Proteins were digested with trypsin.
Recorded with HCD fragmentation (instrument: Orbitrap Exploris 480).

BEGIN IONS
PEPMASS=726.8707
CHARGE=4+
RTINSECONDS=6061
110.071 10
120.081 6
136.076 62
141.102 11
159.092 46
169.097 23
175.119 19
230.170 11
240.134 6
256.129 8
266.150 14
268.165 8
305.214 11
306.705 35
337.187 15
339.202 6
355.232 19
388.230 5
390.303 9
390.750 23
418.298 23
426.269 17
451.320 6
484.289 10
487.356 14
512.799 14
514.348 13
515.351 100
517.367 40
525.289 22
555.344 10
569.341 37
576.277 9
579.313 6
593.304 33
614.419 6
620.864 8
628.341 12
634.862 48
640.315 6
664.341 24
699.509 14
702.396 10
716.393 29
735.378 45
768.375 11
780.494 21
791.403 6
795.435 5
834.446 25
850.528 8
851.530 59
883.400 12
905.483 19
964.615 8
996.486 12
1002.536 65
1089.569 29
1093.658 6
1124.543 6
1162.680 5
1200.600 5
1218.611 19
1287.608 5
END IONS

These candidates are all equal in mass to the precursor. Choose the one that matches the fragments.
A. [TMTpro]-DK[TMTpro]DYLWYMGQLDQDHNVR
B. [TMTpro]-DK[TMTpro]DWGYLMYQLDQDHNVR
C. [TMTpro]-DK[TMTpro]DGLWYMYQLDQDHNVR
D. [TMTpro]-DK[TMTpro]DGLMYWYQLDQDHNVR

Choice D, [TMTpro]-DK[TMTpro]DGLMYWYQLDQDHNVR. Ion matches (b and y): 9 for A, 10 for B, 12 for C and 14 for D.

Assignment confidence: 0.99
Matched peaks: 110.071 is imm(H), 136.076 is imm(Y), 159.092 is imm(W), 175.119 is y1, 305.214 is intact tag, 388.230 is y3, 484.289 is b3++, 512.799 is b4++, 525.289 is y4, 569.341 is b5++, 634.862 is b6++, 640.315 is y5, 716.393 is b7++, 768.375 is y6, 883.400 is y7, 996.486 is y8, 1002.536 is b11-H2O++, 1124.543 is y9, 1287.608 is y10